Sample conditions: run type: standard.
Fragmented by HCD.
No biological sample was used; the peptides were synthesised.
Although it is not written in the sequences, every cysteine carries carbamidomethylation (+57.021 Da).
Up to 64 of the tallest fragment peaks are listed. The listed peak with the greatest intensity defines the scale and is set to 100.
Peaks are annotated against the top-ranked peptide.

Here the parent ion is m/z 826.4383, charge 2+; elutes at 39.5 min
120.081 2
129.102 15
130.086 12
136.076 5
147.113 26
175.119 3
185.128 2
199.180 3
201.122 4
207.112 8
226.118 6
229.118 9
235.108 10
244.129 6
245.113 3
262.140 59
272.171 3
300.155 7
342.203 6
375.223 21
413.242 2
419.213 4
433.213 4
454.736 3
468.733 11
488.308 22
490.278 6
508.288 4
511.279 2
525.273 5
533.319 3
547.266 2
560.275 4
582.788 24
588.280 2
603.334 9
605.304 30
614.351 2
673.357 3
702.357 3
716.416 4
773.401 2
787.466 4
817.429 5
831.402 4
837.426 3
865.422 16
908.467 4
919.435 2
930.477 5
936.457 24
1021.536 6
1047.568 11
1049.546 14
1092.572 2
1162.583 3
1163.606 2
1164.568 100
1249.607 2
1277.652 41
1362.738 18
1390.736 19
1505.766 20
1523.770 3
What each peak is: 129.102 -> y1-18 | 130.086 -> y1-17 | 136.076 -> immonium Y | 147.113 -> y1 | 185.128 -> internal-AL | 201.122 -> internal-LD-28 | 207.112 -> a2 | 229.118 -> internal-LD | 235.108 -> b2 | 244.129 -> y2-18 | 245.113 -> y2-17 | 262.140 -> y2 | 300.155 -> internal-ALD | 342.203 -> internal-LDL | 375.223 -> y3 | 413.242 -> internal-ALDL | 433.213 -> b7^2 | 468.733 -> b8^2 | 488.308 -> y4 | 490.278 -> b4 | 525.273 -> b9^2 | 560.275 -> internal-PYALD | 582.788 -> b10^2 | 588.280 -> b5-17 | 603.334 -> y5 | 605.304 -> b5 | 673.357 -> internal-PYALDL | 702.357 -> b6 | 716.416 -> y6 | 817.429 -> prec-18^2 | 837.426 -> a7 | 865.422 -> b7 | 908.467 -> a8 | 919.435 -> b8-17 | 936.457 -> b8 | 1047.568 -> y9 | 1049.546 -> b9 | 1164.568 -> b10 | 1277.652 -> b11 | 1362.738 -> a12 | 1390.736 -> b12 | 1505.766 -> b13
Suggested sequence: AYVRDPYALDLIDK (prob. 99%)
Mods: none | Molecular formula: C76H118N18O23 | Monoisotopic mass: 1650.8617 Da | Error: +0.2 ppm | Cleavages seen: 11 of 13